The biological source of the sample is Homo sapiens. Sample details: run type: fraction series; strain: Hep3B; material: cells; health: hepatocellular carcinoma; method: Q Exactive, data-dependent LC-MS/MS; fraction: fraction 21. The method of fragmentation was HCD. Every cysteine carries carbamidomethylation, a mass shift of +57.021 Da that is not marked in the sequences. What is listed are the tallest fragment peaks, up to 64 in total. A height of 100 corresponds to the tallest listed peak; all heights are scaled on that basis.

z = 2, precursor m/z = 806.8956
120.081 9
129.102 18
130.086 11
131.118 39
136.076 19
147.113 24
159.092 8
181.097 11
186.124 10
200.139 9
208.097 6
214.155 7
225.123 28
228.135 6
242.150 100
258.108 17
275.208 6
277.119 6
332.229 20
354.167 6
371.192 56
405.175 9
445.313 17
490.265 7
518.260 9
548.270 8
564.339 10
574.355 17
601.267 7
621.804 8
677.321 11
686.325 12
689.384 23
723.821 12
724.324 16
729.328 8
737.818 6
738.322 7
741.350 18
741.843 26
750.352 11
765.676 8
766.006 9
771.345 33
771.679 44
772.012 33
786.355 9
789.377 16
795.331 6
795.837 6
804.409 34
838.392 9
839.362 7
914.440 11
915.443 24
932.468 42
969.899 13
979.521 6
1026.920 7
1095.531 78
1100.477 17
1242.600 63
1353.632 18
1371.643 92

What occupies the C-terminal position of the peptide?
K, that is, lysine.

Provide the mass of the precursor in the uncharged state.
(m/z − 1.00728) × 2 = 1611.777 Da.

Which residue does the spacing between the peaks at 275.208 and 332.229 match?
Here the gap is 57.021, a match for glycine (G) with its residue mass of 57.021.

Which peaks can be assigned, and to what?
[(147.113, "y1 +K"), (275.208, "y2 +K"), (332.229, "y3 +G"), (445.313, "y4 +L"), (574.355, "y5 +E"), (689.384, "y6 +D"), (804.409, "y7 +D"), (932.468, "y8 +Q"), (1095.531, "y9 +Y"), (548.270, "y9^2+"), (1242.600, "y10 +F"), (621.804, "y10^2+"), (1371.643, "y11 +E"), (686.325, "y11^2+"), (750.352, "y12^2+ +Q"), (242.150, "b2 +LQ"), (371.192, "b3 +E"), (518.260, "b4 +F"), (129.102, "y1-H2O"), (130.086, "y1-NH3"), (915.443, "y8-NH3"), (1353.632, "y11-H2O"), (677.321, "y11-H2O^2+"), (741.350, "y12-H2O^2+"), (741.843, "y12-NH3^2+"), (225.123, "b2-NH3"), (354.167, "b3-NH3"), (214.155, "a2"), (490.265, "a4"), (186.124, "GK internal"), (258.108, "QE internal"), (277.119, "EF internal"), (405.175, "QEF internal"), (120.081, "immonium F"), (136.076, "immonium Y")]

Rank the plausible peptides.
LQEFYQDDELGKK
Probability correct: 99%